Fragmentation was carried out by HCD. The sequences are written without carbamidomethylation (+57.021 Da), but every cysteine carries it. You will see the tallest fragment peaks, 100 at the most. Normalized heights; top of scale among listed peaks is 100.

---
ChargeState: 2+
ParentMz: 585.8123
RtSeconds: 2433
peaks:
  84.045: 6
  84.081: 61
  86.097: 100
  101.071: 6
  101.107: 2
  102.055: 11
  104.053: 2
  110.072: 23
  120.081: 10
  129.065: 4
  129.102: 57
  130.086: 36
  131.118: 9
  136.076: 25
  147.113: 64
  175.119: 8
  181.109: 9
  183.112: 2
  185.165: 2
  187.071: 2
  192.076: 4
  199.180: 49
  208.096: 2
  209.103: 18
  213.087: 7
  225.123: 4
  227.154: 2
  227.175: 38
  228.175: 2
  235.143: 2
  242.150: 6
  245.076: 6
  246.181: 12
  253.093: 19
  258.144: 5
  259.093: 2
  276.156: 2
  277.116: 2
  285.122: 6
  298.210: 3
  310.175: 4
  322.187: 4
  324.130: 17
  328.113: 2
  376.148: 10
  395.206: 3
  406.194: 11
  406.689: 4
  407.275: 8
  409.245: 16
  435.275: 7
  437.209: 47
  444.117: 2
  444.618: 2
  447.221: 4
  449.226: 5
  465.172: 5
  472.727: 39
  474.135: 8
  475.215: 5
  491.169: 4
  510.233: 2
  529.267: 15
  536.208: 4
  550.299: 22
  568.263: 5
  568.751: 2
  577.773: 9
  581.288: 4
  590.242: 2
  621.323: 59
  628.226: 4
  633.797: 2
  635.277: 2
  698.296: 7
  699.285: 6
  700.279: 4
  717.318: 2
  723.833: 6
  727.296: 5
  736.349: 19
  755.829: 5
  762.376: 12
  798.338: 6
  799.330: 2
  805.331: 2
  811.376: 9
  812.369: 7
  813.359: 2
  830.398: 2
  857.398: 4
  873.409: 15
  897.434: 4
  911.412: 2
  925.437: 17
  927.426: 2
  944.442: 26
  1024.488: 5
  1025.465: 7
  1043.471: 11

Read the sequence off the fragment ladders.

The 2+ precursor ion, m/z 585.8123, has neutral mass 1169.610 Da.

The y ions, taken from the C-terminus, build up from water plus a proton (19.018):
y1 147.113: +128.095 = K
y2 246.181: +99.068 = V
y3 409.245: +163.064 = Y
y5 621.323: +212.078 = possibly D + P
y6 736.349: +115.026 = D
y7 873.409: +137.060 = H
y8 944.442: +71.033 = A
Between the last y ion and the whole peptide (MH+): 226.18 = tentatively L/I + L/I

Here is the b series, read from the N-terminus and starting from a proton (1.007):
b2 227.175: +226.168 = tentatively L/I + L/I
b3 298.210: +71.035 = A
b4 435.275: +137.065 = H
b5 550.299: +115.024 = D
b7 762.376: +212.077 = possibly D + P
b8 925.437: +163.061 = Y
Mass difference, last b ion to MH+ minus H2O: 227.17 = possibly K + V

That gives <226.168>AHD<212.077>YVK; these steps do not settle the rest.

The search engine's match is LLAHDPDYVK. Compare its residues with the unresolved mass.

226.168 = LL (calculated 226.168)
212.077 = PD (calculated 212.080)
The whole peptide comes to 1169.608 Da, against 1169.610 measured.

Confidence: 99%
Peak assignments: 84.081 = imm K-NH3 | 86.097 = imm L/I | 101.107 = imm K | 110.072 = imm H | 129.102 = y1-H2O | 130.086 = y1-NH3 | 136.076 = imm Y | 147.113 = y1 | 181.109 = internal AH-CO | 199.180 = a2 | 209.103 = internal AH | 213.087 = internal DP | 227.175 = b2 | 246.181 = y2 | 253.093 = internal HD | 298.210 = b3 | 322.187 = internal LAH | 324.130 = internal AHD | 328.113 = internal DPD | 376.148 = internal PDY | 407.275 = a4 | 409.245 = y3 | 435.275 = b4 | 437.209 = y7 2+ | 465.172 = internal HDPD | 472.727 = y8 2+ | 475.215 = internal PDYV | 529.267 = y9 2+ | 550.299 = b5 | 621.323 = y5 | 736.349 = y6 | 762.376 = b7 | 873.409 = y7 | 925.437 = b8 | 927.426 = y8-NH3 | 944.442 = y8